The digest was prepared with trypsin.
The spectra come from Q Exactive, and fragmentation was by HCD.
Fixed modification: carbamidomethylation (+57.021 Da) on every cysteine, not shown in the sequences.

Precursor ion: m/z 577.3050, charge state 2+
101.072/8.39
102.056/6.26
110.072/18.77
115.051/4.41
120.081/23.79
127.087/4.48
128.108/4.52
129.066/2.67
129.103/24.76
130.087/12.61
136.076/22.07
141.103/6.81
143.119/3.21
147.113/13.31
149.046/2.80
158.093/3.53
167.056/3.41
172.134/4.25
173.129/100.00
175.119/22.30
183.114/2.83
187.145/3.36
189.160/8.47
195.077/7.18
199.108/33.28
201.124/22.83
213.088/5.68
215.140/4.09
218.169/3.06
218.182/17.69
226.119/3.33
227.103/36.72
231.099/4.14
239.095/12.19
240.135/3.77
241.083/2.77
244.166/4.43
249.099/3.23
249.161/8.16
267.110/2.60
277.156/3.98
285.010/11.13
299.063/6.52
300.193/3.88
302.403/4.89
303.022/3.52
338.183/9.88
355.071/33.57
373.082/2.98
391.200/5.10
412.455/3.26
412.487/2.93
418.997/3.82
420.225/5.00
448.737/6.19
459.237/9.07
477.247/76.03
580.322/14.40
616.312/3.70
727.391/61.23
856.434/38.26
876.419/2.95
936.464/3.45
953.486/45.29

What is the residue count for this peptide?
8 residues long.

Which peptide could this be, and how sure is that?
TVPEFK[+114.0429]YR
ID confidence: 0.99

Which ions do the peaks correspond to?
y1 = 175.119, y2 = 338.183, y3 = 580.322, y4 = 727.391, y5 = 856.434, y6 = 953.486, y6++ = 477.247, b2 = 201.124, y1-NH3 = 158.093, y6-NH3 = 936.464, b2-H2O = 183.114, a2 = 173.129, int(PE-CO) = 199.108, int(PE) = 227.103, int(PEFK[+114.0429]) = 616.312, Imm-E = 102.056, Imm-F = 120.081, Imm-Y = 136.076

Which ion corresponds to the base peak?
At m/z 173.129: a2, corresponding to the first 2 residues (TV), charge 1+, minus CO.

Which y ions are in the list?
y1, y2, y3, y4, y5 and y6.

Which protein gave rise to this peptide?
Protein mono-ADP-ribosyltransferase TIPARP (TIPARP, Q7Z3E1), residues 484 to 491.